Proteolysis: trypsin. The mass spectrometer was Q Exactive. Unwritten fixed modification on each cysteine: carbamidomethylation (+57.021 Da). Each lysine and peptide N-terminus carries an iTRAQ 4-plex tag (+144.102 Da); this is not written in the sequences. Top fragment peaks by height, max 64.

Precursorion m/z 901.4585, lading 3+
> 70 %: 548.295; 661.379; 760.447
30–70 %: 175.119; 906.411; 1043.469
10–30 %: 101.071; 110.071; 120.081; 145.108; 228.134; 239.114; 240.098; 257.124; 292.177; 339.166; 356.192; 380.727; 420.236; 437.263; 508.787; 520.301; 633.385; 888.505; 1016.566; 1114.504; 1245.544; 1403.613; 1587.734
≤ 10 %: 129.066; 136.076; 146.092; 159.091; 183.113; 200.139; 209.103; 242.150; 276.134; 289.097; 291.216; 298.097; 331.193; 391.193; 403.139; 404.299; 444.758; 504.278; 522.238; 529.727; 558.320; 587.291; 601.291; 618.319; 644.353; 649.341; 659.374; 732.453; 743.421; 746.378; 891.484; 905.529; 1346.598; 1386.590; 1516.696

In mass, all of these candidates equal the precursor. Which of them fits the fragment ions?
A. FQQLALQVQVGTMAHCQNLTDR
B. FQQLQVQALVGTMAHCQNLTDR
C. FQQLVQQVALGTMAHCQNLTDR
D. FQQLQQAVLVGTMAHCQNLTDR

Pick C, FQQLVQQVALGTMAHCQNLTDR.

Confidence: high, 99%
Peak assignments:
| m/z | ion |
|---|---|
| 101.07 | immonium Q |
| 110.07 | immonium H |
| 120.08 | immonium F |
| 145.11 | tag ion |
| 175.12 | y1 |
| 200.14 | internal VQ-CO |
| 209.10 | internal AH |
| 228.13 | internal VQ |
| 242.15 | internal QL |
| 257.12 | internal QQ |
| 289.10 | internal CQ |
| 292.18 | b1 |
| 298.10 | internal HC |
| 356.19 | internal VQQ |
| 391.19 | y3 |
| 403.14 | internal CQN |
| 420.24 | b2 |
| 504.28 | y4 |
| 520.30 | a3 |
| 522.24 | y8^2 |
| 548.30 | b3 |
| 601.29 | y5-NH3 |
| 618.32 | y5 |
| 633.39 | a4 |
| 644.35 | b4-NH3 |
| 661.38 | b4 |
| 732.45 | a5 |
| 743.42 | b5-NH3 |
| 746.38 | y6 |
| 760.45 | b5 |
| 888.51 | b6 |
| 906.41 | y7 |
| 1016.57 | b7 |
| 1043.47 | y8 |
| 1114.50 | y9 |
| 1245.54 | y10 |
| 1346.60 | y11 |
| 1386.59 | y12-NH3 |
| 1403.61 | y12 |
| 1516.70 | y13 |
| 1587.73 | y14 |